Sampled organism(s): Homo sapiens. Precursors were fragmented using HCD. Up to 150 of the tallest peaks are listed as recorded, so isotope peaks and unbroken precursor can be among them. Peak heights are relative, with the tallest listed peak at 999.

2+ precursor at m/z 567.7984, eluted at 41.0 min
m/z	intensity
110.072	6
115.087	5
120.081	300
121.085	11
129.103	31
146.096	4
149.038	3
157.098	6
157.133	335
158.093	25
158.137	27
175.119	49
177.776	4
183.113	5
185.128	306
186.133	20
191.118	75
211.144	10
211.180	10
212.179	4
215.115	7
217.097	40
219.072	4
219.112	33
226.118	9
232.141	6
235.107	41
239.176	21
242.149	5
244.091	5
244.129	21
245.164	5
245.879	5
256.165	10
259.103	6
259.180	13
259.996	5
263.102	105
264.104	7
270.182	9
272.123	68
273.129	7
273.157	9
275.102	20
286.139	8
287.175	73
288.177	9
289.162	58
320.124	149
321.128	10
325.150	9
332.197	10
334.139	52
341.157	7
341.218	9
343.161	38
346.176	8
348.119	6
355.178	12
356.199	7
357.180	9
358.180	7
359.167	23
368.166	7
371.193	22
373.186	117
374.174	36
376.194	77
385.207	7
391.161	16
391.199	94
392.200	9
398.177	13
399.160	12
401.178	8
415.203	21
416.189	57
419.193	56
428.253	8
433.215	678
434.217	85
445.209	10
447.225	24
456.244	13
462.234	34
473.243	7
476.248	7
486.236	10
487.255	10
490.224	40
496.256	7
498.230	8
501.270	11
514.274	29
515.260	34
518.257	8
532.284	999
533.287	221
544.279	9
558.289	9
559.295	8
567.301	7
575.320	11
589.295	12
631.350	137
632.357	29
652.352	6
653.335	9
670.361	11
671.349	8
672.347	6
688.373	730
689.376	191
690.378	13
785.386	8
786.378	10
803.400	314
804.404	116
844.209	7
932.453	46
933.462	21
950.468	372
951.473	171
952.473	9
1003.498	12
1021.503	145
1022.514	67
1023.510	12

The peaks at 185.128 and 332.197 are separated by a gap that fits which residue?
The difference is 147.069, which corresponds to phenylalanine (F), residue mass 147.068.

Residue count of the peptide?
Length: 12 residues.

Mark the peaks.
- y1 +R, 175.119
- y2 +G, 232.141
- y3 +G, 289.162
- y4 +S, 376.194
- y5 +G, 433.215
- y6 +V, 532.284
- y7 +V, 631.350
- y8 +G, 688.373
- y9 +D, 803.400
- y10 +F, 950.468
- y11 +A, 1021.503
- b2 +IA, 185.128
- b3 +F, 332.197
- b4 +D, 447.225
- y1-NH3, 158.093
- y2-NH3, 215.115
- y4-NH3, 359.167
- y5-H2O, 415.203
- y5-NH3, 416.189
- y6-H2O, 514.274
- y6-NH3, 515.260
- y8-H2O, 670.361
- y8-NH3, 671.349
- y9-H2O, 785.386
- y9-NH3, 786.378
- y10-H2O, 932.453
- y11-H2O, 1003.498
- b5-H2O, 486.236
- a2, 157.133
- GV-CO internal, 129.103
- GV internal, 157.098
- AF-CO internal, 191.118
- AF internal, 219.112
- VGS-H2O internal, 226.118
- FD-CO internal, 235.107
- VGS internal, 244.129
- GVV internal, 256.165
- GSGG internal, 259.103
- FD internal, 263.102
- DGV internal, 272.123
- FDG internal, 320.124
- AFD internal, 334.139
- DGVV internal, 371.193
- AFDG internal, 391.161
- FDGV internal, 419.193
- imm F, 120.081
- imm F isotope, 121.085
- a2 isotope, 158.137
- b2 isotope, 186.133
- FD internal isotope, 264.104
- DGV internal isotope, 273.129
- FDG internal isotope, 321.128
- y5 isotope, 434.217
- y6 isotope, 533.287
- y7 isotope, 632.357
- y8-NH3 isotope, 672.347
- y8 isotope, 689.376
- y8 2nd isotope, 690.378
- y9 isotope, 804.404
- y10-H2O isotope, 933.462
- y10 isotope, 951.473
- y10 2nd isotope, 952.473
- y11 isotope, 1022.514
- y11 2nd isotope, 1023.510

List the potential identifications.
IAFDGVVGSGGR
Reliability: 99%

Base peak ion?
The peak at m/z 532.284 comes from y6, that is, the last 6 residues (VGSGGR), charge 1+.

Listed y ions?
y1, y2, y3, y4, y5, y6, y7, y8, y9, y10 and y11.